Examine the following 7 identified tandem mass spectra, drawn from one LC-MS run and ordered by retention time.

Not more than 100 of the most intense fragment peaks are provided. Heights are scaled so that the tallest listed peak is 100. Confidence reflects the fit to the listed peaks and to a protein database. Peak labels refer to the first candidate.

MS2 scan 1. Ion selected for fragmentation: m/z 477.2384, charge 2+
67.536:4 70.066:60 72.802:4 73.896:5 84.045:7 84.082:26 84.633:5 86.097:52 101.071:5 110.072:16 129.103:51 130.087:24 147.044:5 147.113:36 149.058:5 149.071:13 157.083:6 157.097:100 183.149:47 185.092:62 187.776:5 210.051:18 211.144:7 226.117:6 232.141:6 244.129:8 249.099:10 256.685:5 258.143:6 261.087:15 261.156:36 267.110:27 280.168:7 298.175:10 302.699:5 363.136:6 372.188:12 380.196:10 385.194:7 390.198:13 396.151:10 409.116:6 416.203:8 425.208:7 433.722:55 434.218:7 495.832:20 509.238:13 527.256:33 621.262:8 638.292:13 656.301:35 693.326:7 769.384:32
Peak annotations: 70.066 imm. P, 84.045 imm. E-H2O, 84.082 imm. K-NH3, 86.097 imm. L/I, 110.072 imm. H, 129.103 y1-H2O, 130.087 y1-NH3, 147.113 y1, 157.097 a2, 183.149 internal PI-CO, 185.092 b2, 211.144 internal PI, 244.129 y2-NH3, 249.099 internal EH-H2O, 261.156 y2, 267.110 internal EH, 280.168 b3-H2O, 298.175 b3, 372.188 y3-H2O, 380.196 internal IEH, 385.194 y6^2+, 390.198 y3, 396.151 internal EHE, 425.208 y7-NH3^2+, 433.722 y7^2+, 509.238 internal IEHE, 527.256 y4, 638.292 y5-H2O, 656.301 y5, 693.326 b6, 769.384 y6
Possible identities:
1) SPIEHENK [99%]
Theoretical neutral mass: 952.4614 Da; Precursor mass error: +0.9 ppm; Intensity explained: 83%; Cleavages seen: 7 of 7; Neutral mass: 952.462 Da

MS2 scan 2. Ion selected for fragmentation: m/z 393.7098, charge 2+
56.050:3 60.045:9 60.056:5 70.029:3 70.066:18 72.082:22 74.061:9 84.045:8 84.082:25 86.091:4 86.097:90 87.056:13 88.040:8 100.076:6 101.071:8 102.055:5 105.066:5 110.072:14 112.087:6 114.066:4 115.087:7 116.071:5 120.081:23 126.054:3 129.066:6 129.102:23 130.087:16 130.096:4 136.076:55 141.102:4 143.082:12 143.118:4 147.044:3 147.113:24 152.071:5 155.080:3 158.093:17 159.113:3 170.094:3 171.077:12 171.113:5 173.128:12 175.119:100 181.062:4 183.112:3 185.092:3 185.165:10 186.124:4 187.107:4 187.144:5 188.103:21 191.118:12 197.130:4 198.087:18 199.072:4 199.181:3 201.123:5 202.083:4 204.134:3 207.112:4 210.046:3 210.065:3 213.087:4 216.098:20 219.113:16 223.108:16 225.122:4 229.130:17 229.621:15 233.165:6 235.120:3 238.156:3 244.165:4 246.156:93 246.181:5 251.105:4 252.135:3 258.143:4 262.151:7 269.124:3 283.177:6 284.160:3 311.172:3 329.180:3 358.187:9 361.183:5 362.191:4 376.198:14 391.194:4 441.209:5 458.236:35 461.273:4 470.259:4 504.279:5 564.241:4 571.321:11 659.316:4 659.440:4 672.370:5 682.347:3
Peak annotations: 70.066 imm. P, 74.061 imm. T, 86.097 imm. L/I, 87.056 a1, 88.040 imm. D, 112.087 imm. R-NH3, 158.093 y1-NH3, 175.119 y1, 185.092 internal PD-CO, 188.103 a2, 198.087 b2-H2O, 199.072 b2-NH3, 213.087 internal PD, 216.098 b2, 229.130 y2-NH3, 229.621 y4^2+, 246.156 y2, 311.172 b3-H2O, 329.180 b3, 361.183 y3, 441.209 y4-NH3, 458.236 y4, 571.321 y5, 672.370 y6
Possible identities:
1) NTLPDAR [99%]
Theoretical neutral mass: 785.4032 Da; Precursor mass error: +2.4 ppm; Intensity explained: 48%; Cleavages seen: 6 of 6; Neutral mass: 785.405 Da

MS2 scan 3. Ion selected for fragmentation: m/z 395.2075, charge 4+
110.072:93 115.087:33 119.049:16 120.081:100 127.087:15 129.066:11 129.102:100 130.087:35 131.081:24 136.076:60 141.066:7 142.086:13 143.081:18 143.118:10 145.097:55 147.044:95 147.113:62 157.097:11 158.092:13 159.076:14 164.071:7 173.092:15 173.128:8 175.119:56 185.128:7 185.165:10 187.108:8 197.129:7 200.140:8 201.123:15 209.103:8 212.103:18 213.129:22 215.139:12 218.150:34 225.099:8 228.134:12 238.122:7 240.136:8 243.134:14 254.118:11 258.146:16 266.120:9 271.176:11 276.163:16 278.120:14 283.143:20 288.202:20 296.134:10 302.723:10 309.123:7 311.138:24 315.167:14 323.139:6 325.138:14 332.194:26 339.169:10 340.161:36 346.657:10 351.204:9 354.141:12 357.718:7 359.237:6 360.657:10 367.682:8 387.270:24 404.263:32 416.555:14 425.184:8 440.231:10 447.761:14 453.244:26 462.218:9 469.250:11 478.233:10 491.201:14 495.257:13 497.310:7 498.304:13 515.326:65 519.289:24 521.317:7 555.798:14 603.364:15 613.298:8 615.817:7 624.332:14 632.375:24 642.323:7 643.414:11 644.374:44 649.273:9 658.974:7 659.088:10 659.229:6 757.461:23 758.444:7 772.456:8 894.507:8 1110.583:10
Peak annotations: 110.072 imm. H, 145.097 a2, 158.092 y1-NH3, 173.092 b2, 175.119 y1, 271.176 y2-NH3, 288.202 y2, 296.134 internal SAH, 354.141 internal HSE, 387.270 y3, 416.555 y10^3+, 440.231 y11^3+, 447.761 y7^2+, 469.250 y12^3+, 491.201 internal HSEH, 498.304 y4-NH3, 515.326 y4, 555.798 y9^2+, 615.817 y10-NH3^2+, 624.332 y10^2+, 644.374 y5, 757.461 y6, 894.507 y7, 1110.583 y9
Possible identities:
1) TASAHSEHLEQVIR [99%]
Theoretical neutral mass: 1576.7958 Da; Precursor mass error: +3.2 ppm; Intensity explained: 29%; Cleavages seen: 11 of 13; Neutral mass: 1576.801 Da

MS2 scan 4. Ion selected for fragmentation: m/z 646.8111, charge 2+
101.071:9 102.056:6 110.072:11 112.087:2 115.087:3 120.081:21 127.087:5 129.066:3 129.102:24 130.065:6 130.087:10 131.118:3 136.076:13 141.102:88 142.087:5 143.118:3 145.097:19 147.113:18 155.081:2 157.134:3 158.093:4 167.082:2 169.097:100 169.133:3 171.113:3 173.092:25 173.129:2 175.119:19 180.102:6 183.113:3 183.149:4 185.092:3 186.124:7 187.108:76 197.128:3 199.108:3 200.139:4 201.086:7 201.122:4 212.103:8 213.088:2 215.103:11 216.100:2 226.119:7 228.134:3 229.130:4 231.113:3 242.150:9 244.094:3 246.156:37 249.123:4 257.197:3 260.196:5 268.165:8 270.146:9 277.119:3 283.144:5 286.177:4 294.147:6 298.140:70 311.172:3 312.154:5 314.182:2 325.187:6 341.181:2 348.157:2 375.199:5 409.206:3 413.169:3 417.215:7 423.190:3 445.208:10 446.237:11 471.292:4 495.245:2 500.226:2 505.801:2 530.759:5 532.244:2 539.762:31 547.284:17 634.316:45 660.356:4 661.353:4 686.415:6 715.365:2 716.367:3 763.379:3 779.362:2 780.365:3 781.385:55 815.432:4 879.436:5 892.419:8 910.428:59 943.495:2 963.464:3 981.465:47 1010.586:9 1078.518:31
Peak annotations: 102.056 imm. E, 112.087 imm. R-NH3, 120.081 imm. F, 141.102 internal PA-CO, 145.097 internal TA-CO, 155.081 internal TA-H2O, 158.093 y1-NH3, 169.097 internal PA, 169.133 internal VP-CO, 173.092 internal TA, 175.119 y1, 187.108 a2, 197.128 internal VP, 201.086 internal AE, 215.103 b2, 229.130 y2-NH3, 246.156 y2, 249.123 internal EF-CO, 268.165 internal VPA, 277.119 internal EF, 294.147 b3-H2O, 298.140 internal PAE, 312.154 b3, 348.157 internal AEF, 375.199 y3, 445.208 internal PAEF, 446.237 y4, 530.759 y10-H2O^2+, 532.244 internal PAEFS, 539.762 y10^2+, 547.284 y5, 634.316 y6, 763.379 y7-H2O, 781.385 y7, 892.419 y8-H2O, 910.428 y8, 981.465 y9, 1078.518 y10
Possible identities:
1) DVPAEFSTAEAR [99%]
Theoretical neutral mass: 1291.6044 Da; Precursor mass error: +2.5 ppm; Intensity explained: 74%; Cleavages seen: 10 of 11; Neutral mass: 1291.608 Da

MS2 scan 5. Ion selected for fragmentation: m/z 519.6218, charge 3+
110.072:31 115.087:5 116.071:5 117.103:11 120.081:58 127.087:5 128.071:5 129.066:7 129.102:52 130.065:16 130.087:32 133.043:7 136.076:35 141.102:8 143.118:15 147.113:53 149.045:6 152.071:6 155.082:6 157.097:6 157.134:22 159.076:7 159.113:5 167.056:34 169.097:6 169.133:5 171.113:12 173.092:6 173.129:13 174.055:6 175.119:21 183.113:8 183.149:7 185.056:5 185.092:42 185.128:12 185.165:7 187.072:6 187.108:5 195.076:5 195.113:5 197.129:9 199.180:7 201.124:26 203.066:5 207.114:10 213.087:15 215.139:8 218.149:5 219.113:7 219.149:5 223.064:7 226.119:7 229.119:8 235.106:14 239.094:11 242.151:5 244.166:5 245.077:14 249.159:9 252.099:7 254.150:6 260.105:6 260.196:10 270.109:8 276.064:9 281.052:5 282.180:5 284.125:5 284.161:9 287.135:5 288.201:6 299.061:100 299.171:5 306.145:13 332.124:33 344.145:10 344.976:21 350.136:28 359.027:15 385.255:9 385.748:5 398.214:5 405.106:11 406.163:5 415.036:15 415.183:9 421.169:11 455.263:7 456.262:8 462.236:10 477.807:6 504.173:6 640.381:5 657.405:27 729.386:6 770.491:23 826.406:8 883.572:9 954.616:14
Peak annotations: 133.043 imm. C(cam), 175.119 y1, 260.105 b2, 288.201 y2, 385.255 y3, 385.748 y7^2+, 477.807 y9^2+, 504.173 b4, 640.381 y6-NH3, 657.405 y6, 729.386 y13^2+, 770.491 y7, 883.572 y8, 954.616 y9
Possible identities:
1) VC[Carbamidomethyl]DEVAIIGSKPLR [90%]
Theoretical neutral mass: 1555.8392 Da; Precursor mass error: +2.8 ppm; Intensity explained: 12%; Cleavages seen: 10 of 13; Neutral mass: 1555.844 Da

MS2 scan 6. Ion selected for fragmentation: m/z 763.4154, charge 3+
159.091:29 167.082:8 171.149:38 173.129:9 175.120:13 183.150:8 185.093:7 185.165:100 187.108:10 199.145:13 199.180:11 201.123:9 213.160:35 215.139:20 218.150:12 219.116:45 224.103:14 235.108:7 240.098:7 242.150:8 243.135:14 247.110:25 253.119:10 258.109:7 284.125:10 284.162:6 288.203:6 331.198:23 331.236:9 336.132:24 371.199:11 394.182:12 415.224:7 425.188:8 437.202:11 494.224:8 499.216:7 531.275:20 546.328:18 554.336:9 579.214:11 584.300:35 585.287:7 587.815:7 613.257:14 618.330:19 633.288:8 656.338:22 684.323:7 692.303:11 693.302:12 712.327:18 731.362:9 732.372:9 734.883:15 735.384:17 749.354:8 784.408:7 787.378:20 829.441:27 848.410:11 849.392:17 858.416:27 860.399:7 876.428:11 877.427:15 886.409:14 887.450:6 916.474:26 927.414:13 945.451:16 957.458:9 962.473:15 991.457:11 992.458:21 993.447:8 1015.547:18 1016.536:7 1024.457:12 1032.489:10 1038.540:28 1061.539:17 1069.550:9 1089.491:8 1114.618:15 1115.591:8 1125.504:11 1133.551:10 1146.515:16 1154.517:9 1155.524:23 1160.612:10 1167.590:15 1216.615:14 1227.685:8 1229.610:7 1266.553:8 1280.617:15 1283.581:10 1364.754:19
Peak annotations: 185.165 a2, 201.123 y2-NH3, 213.160 b2, 218.150 y2, 284.125 internal PAD, 284.162 internal VSP, 331.236 y3, 415.224 y8^2+, 499.216 internal PADSQ, 531.275 b10^2+, 546.328 y5, 587.815 b11^2+, 829.441 y8, 916.474 y9, 1015.547 y10, 1038.540 y20^2+, 1061.539 b10, 1114.618 y11, 1227.685 y12, 1364.754 y13
Possible identities:
1) LVSTDTAHVHIVVSPADSQLAK [90%]
Theoretical neutral mass: 2287.2172 Da; Precursor mass error: +3.1 ppm; Intensity explained: 27%; Cleavages seen: 10 of 21; Neutral mass: 2287.224 Da

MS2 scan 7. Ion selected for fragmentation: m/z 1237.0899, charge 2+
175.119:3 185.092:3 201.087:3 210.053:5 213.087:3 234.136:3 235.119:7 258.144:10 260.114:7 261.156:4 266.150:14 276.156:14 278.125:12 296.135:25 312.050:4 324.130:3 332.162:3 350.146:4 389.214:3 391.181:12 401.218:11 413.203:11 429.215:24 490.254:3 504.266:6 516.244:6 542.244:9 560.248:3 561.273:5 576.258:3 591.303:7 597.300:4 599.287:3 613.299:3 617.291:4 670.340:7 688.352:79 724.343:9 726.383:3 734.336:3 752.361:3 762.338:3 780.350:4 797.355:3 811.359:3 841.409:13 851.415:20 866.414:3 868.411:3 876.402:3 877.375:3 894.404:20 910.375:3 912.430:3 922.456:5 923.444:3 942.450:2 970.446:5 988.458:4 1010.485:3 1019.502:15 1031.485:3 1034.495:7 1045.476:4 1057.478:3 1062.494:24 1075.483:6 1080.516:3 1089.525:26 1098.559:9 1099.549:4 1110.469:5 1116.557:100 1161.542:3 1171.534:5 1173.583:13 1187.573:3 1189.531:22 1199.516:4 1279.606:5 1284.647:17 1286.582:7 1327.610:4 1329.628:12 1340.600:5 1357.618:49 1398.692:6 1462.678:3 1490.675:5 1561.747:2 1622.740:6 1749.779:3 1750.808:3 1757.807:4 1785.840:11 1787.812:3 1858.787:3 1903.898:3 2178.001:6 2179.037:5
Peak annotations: 185.092 internal PS, 235.119 internal HP, 258.144 y2-H2O, 266.150 internal PPA, 276.156 y2, 278.125 b3-H2O, 296.135 b3, 332.162 internal PAY, 391.181 y3, 413.203 internal PSLD, 429.215 internal PPAY, 504.266 y4, 516.244 internal PPAYS, 542.244 internal PSLDE, 561.273 b6, 591.303 y5, 597.300 internal PAPPAY, 613.299 internal PPAYPS, 617.291 internal PPAYST, 670.340 y6-H2O, 688.352 y6, 724.343 b7, 851.415 y7, 866.414 y16-H2O^2+, 894.404 b9-H2O, 912.430 b9, 922.456 y8, 1019.502 y9, 1057.478 b10-H2O, 1075.483 b10, 1080.516 y20-H2O^2+, 1089.525 y20^2+, 1098.559 y10-H2O, 1099.549 y10-NH3, 1116.557 y10, 1171.534 b11-H2O, 1189.531 b11, 1284.647 y12, 1286.582 b12, 1329.628 a13, 1340.600 b13-NH3, 1357.618 b13, 1398.692 y13, 1561.747 y14, 1622.740 b16, 1785.840 b17
Possible identities:
1) ASHPPAYSTYNPAPPAYPSLDEK [99%]
Theoretical neutral mass: 2472.1598 Da; Precursor mass error: +2.2 ppm; Intensity explained: 73%; Cleavages seen: 16 of 22; Neutral mass: 2472.165 Da

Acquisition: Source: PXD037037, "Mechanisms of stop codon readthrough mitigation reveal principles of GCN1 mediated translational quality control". Organisms in this study: Caenorhabditis elegans and Homo sapiens. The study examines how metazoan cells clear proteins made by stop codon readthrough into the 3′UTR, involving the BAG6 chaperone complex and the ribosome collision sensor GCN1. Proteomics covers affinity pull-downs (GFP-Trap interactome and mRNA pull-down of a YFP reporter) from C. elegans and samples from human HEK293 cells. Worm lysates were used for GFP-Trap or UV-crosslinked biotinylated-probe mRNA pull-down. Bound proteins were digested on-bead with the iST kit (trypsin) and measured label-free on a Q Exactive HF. Protease: trypsin. Instrument: Q Exactive HF, HCD.